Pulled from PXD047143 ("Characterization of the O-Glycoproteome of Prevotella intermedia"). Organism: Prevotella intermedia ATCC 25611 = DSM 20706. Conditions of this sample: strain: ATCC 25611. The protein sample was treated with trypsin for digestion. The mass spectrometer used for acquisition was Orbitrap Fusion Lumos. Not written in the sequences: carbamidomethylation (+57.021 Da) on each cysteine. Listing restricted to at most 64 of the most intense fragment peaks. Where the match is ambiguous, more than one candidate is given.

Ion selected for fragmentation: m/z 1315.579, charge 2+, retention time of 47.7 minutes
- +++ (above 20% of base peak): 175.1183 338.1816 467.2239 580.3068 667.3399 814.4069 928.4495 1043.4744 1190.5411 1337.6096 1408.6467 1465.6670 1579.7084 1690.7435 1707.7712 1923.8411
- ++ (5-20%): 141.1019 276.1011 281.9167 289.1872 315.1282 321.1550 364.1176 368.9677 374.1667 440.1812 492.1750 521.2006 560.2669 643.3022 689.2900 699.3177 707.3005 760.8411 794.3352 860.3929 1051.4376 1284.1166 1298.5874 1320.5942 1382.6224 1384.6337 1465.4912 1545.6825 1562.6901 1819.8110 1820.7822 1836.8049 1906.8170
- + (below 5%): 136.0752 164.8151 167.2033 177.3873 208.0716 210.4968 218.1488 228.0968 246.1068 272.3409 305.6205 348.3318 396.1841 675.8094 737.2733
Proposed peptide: VSTGSQM[Oxidation]SEQNGAFFDNFSLEYR, 99%
Mods: oxidation on M7
Molecular formula: C113H164N30O41S
Explained intensity: 85%
Neutral mass: 2629.143 Da
Order not fixed by the main ion series: V1-Q6
Fragment annotation: 136.0752 is Y immonium, 175.1183 is y1, 228.0968 is int(STG-H2O), 246.1068 is int(STG), 276.1011 is int(QM[Oxidation]), 321.1550 is y2-NH3, 338.1816 is y2, 364.1176 is int(M[Oxidation]SE), 374.1667 is int(TGSQ), 467.2239 is y3, 492.1750 is int(QM[Oxidation]SE), 560.2669 is b6, 580.3068 is y4, 643.3022 is b7-CH4SO, 667.3399 is y5, 689.2900 is b7-H2O, 707.3005 is b7, 794.3352 is b8, 814.4069 is y6, 928.4495 is y7, 1043.4744 is y8, 1051.4376 is b10, 1190.5411 is y9, 1320.5942 is y10-NH3, 1337.6096 is y10, 1408.6467 is y11, 1465.6670 is y12, 1562.6901 is y13-NH3, 1579.7084 is y13, 1690.7435 is y14-NH3, 1707.7712 is y14, 1836.8049 is y15, 1906.8170 is y16-NH3, 1923.8411 is y16